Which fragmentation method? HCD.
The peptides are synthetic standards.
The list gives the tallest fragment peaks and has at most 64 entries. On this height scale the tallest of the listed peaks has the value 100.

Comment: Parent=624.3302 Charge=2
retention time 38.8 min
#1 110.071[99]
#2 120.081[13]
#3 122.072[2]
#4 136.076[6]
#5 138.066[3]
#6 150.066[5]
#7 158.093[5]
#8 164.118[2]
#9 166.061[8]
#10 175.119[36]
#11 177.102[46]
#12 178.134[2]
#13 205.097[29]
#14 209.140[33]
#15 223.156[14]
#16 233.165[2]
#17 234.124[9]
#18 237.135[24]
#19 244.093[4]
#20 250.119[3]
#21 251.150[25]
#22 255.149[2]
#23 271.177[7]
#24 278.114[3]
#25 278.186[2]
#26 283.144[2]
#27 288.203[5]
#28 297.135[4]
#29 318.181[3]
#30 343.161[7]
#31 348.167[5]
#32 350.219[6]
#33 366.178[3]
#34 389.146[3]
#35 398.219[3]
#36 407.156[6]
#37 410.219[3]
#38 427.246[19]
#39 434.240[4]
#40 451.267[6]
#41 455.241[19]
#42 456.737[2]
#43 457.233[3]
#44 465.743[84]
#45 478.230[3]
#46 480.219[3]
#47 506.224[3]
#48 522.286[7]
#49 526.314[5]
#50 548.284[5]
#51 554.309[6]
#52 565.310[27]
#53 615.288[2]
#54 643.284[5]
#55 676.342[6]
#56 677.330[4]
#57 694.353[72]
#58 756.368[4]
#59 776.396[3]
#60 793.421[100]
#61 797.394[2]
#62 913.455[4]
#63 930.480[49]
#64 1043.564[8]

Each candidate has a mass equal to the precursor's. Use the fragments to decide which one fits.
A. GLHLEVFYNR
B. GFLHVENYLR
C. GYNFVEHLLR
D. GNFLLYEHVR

Answer: B
Per candidate, the matched b and y ions number 1 for A, 15 for B, 2 for C and 1 for D.

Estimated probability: 99%
Annotated peaks:
  793.421 y6
  110.071 imm(H)
  465.743 y7^2+
  694.353 y5
  930.480 y7
  177.102 a2
  175.119 y1
  209.140 internal-HV-28
  205.097 b2
  565.310 y4
  251.150 internal-LH
  237.135 internal-HV
  427.246 a4
  455.241 b4
  223.156 internal-LH-28
  120.081 imm(F)
  1043.564 y8
  522.286 y8^2+
  271.177 y2-17
  343.161 internal-VEN
  136.076 imm(Y)
  451.267 y3
  350.219 internal-LHV
  676.342 y5-18
  554.309 b5
  407.156 internal-ENY
  526.314 a5
  348.167 internal-HVE-18
  548.284 y4-17
  288.203 y2
  158.093 y1-17
  244.093 internal-EN
  913.455 y7-17
  434.240 y3-17
  677.330 y5-17
  389.146 internal-ENY-18
  776.396 y6-17
  318.181 b3
  457.233 y7-17^2+
  506.224 internal-VENY
  480.219 internal-HVEN
  398.219 internal-FLH
  366.178 internal-HVE
  250.119 internal-NY-28
  278.114 internal-NY
  456.737 y7-18^2+
  797.394 b7